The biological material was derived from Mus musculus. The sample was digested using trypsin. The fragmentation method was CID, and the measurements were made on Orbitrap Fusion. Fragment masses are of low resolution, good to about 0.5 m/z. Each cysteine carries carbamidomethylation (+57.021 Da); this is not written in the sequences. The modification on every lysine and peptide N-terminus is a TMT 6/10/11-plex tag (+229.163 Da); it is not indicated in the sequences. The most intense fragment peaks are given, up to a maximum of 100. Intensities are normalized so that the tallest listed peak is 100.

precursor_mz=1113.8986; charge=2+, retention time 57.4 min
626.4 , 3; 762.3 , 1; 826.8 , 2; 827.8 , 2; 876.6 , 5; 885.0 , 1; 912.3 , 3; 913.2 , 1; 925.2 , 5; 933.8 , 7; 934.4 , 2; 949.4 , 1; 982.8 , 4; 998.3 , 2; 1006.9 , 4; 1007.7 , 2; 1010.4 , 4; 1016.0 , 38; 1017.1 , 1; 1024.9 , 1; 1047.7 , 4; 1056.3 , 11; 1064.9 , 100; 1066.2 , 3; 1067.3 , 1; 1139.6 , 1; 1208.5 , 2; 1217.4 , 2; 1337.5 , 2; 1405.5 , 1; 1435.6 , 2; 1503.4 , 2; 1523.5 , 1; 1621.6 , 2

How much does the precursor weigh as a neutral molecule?
2225.783 Da, found by subtracting 1.00728 from the m/z and multiplying the difference by 2.

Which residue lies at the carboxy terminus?
Aspartate, written D.

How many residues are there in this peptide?
It contains 19 residues.

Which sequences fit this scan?
RGGGS[Phospho]GGGDES[Phospho]EGEEVDED [firm, 99%]

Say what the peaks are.
- b5-H3PO4, 626.4
- b15-H3PO4^2+, 826.8
- b16-H3PO4^2+, 876.6
- b17-H3PO4^2+, 933.8
- b17^2+, 982.8
- b18-H3PO4^2+, 998.3
- b9, 1010.4
- parent-H3PO4^2+, 1064.9
- b11-H3PO4, 1208.5
- y10, 1217.4
- b12-H3PO4, 1337.5
- y14-H3PO4, 1405.5
- b12, 1435.6
- b14, 1621.6

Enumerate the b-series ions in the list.
b9, b12, b14 and b17.

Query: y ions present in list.
y10.

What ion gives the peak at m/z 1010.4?
For m/z 1010.4, the assignment is b9: the first 9 residues (RGGGSGGGD), charge 1+.

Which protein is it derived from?
Transcriptional regulator protein Pur-beta (Purb, O35295), residues 306 to 324.